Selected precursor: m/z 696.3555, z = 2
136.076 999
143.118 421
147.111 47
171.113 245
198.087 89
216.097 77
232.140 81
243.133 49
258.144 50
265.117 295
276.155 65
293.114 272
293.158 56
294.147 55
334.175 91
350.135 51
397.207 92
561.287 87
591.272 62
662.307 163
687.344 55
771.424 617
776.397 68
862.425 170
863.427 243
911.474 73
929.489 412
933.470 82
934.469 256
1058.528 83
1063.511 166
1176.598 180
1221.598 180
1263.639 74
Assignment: AVYEGTPIADVEK
Confidence: 99%
Could also be: none close
Formula: C62H98N14O22
Theoretical neutral mass: 1390.6980 Da
Mass error: -1.1 ppm
Share of listed intensity explained: 69%
Backbone bonds with an ion: 7 of 12
Order taken from the database: A1-V2, G5-T6, P7-I8, A9-V11
Marked peaks:
136.076 999 imm(Y)
143.118 421 a2
147.111 47 y1
171.113 245 b2
198.087 89 none
216.097 77 none
232.140 81 none
243.133 49 none
258.144 50 y2-H2O
265.117 295 internal-YE-CO
276.155 65 y2
293.114 272 internal-YE
293.158 56 none
294.147 55 none
334.175 91 b3
350.135 51 internal-YEG
397.207 92 internal-PIAD
561.287 87 y5
591.272 62 none
662.307 163 none
687.344 55 precursor-H2O^2
771.424 617 y7
776.397 68 none
862.425 170 none
863.427 243 none
911.474 73 y9-H2O
929.489 412 y9
933.470 82 none
934.469 256 none
1058.528 83 y10
1063.511 166 none
1176.598 180 none
1221.598 180 y11
1263.639 74 none

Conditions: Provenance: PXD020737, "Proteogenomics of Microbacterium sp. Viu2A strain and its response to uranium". Taxonomy: Microbacterium sp. Proteins were cut into peptides with trypsin. Note that the instrument was Q Exactive HF.